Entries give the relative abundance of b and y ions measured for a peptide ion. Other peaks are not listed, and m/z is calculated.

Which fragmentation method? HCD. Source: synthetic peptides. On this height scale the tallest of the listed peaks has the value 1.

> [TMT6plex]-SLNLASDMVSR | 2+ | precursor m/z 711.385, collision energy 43
[175.119,0.60] = y1
[262.151,0.12] = y2
[317.202,0.51] = b1
[361.219,0.08] = y3
[430.286,0.27] = b2
[492.260,1.00] = y4
[544.329,0.72] = b3
[607.287,0.05] = y5
[657.413,0.44] = b4
[694.319,0.06] = y6
[728.450,0.15] = b5
[765.356,0.11] = y7
[815.482,0.04] = b6
[878.440,0.07] = y8
[930.509,0.54] = b7
[992.483,0.12] = y9
[1061.550,0.07] = b8
[1105.567,0.07] = y10

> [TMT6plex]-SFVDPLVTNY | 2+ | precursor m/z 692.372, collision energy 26
[182.081,0.03] = y1
[296.124,0.16] = y2
[397.172,0.22] = y3
[464.271,0.02] = b2
[496.240,0.03] = y4
[563.339,0.08] = b3
[678.366,0.65] = b4
[706.377,0.03] = y6
[775.419,0.17] = b5
[888.503,1.00] = b6
[987.571,0.83] = b7
[1088.619,0.22] = b8
[1202.662,0.02] = b9

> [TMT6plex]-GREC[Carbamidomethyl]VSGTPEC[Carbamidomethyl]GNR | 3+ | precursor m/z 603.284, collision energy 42
[175.119,0.60] = y1
[222.150,0.18] = b2²⁺
[286.671,0.22] = b3²⁺
[287.192,0.04] = b1
[289.162,0.05] = y2
[346.183,0.20] = y3
[366.658,0.29] = y6²⁺
[416.221,0.08] = b5²⁺
[443.293,0.03] = b2
[459.737,0.14] = b6²⁺
[488.248,0.30] = b7²⁺
[506.214,0.78] = y4
[538.771,0.73] = b8²⁺
[572.335,0.21] = b3
[587.298,0.05] = b9²⁺
[635.257,0.34] = y5
[651.819,0.35] = b10²⁺
[731.834,0.04] = b11²⁺
[732.309,1.00] = y6
[760.345,0.04] = b12²⁺
[817.367,0.14] = b13²⁺
[833.357,0.08] = y7
[890.378,0.26] = y8
[918.466,0.02] = b6
[975.488,0.03] = b7
[977.411,0.34] = y9
[1236.510,0.03] = y11
[1365.552,0.02] = y12

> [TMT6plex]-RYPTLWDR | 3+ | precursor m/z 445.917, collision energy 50
[175.119,1.00] = y1
[193.639,0.33] = b1²⁺
[290.146,0.13] = y2
[323.697,0.02] = b3²⁺
[374.221,0.03] = b4²⁺
[386.271,0.10] = b1
[476.225,0.15] = y3
[549.335,0.02] = b2
[589.309,0.09] = y4
[690.357,0.05] = y5
[747.435,0.02] = b4
[787.410,0.04] = y6

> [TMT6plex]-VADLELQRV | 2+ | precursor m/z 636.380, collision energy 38
[118.086,0.01] = y1
[258.169,0.01] = y4²⁺
[274.187,0.06] = y2
[329.239,0.32] = b1
[400.276,0.12] = b2
[402.246,0.04] = y3
[515.303,0.78] = b3
[577.840,0.13] = b8²⁺
[628.387,0.27] = b4
[644.373,0.03] = y5
[757.429,1.00] = b5
[870.513,0.17] = b6
[872.484,0.08] = y7
[943.521,0.22] = y8
[998.572,0.08] = b7

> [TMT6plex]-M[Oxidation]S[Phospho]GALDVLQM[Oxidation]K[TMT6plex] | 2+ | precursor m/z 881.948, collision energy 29
[376.276,1.00] = y1
[377.206,0.30] = b1
[523.311,0.26] = y2
[544.204,0.23] = b2
[651.370,0.33] = y3
[672.263,0.26] = b4
[764.454,0.38] = y4
[785.347,0.16] = b5
[863.522,0.54] = y5
[900.374,0.45] = b6
[978.549,0.35] = y6
[999.442,0.21] = b7
[1091.633,0.20] = y7
[1162.670,0.15] = y8
[1219.692,0.40] = y9
[1387.620,0.15] = b10

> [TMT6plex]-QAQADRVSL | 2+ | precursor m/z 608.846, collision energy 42
[132.102,0.22] = y1
[219.134,0.41] = y2
[358.229,0.85] = b1
[429.266,0.53] = b2
[450.248,0.73] = b6²⁺
[474.303,1.00] = y4
[499.783,0.12] = b7²⁺
[543.299,0.21] = b8²⁺
[557.324,0.72] = b3
[589.330,0.06] = y5
[628.362,0.35] = b4
[660.367,0.10] = y6
[743.389,0.88] = b5
[788.426,0.13] = y7
[859.463,0.52] = y8

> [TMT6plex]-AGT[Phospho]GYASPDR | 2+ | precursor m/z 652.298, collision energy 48
[175.119,1.00] = y1
[290.146,0.03] = y2
[301.207,0.21] = b1
[358.229,0.13] = b2
[387.199,0.17] = y3
[474.231,0.09] = y4
[545.268,0.06] = y5
[708.331,0.03] = y6
[759.328,0.01] = b5
[765.353,0.07] = y7

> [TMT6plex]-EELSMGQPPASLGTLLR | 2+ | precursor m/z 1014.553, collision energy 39
[175.119,0.36] = y1
[288.203,0.06] = y2
[359.213,0.47] = b1
[401.287,0.05] = y3
[464.285,0.03] = y9²⁺
[488.255,0.96] = b2
[502.335,0.03] = y4
[512.811,0.04] = y10²⁺
[559.356,0.12] = y5
[601.339,0.47] = b3
[672.440,0.08] = y6
[688.371,0.53] = b4
[759.472,0.09] = y7
[819.412,0.24] = b5
[830.509,0.04] = y8
[876.433,0.34] = b6
[927.562,0.18] = y9
[1004.492,0.82] = b7
[1024.615,1.00] = y10
[1101.545,0.02] = b8
[1152.674,0.07] = y11
[1209.695,0.26] = y12
[1269.635,0.02] = b10
[1340.735,0.14] = y13
[1356.667,0.01] = b11
[1427.767,0.19] = y14
[1540.852,0.10] = y15
[1669.894,0.06] = y16
[1853.988,0.02] = b16

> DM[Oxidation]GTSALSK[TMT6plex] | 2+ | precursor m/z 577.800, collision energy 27
[263.070,0.28] = b2
[320.091,0.12] = b3
[376.276,0.36] = y1
[421.139,0.23] = b4
[463.308,1.00] = y2
[508.171,0.07] = b5
[576.392,0.69] = y3
[579.208,0.19] = b6
[647.429,0.36] = y4
[692.292,0.13] = b7
[734.461,0.55] = y5
[835.509,0.06] = y6
[892.530,0.32] = y7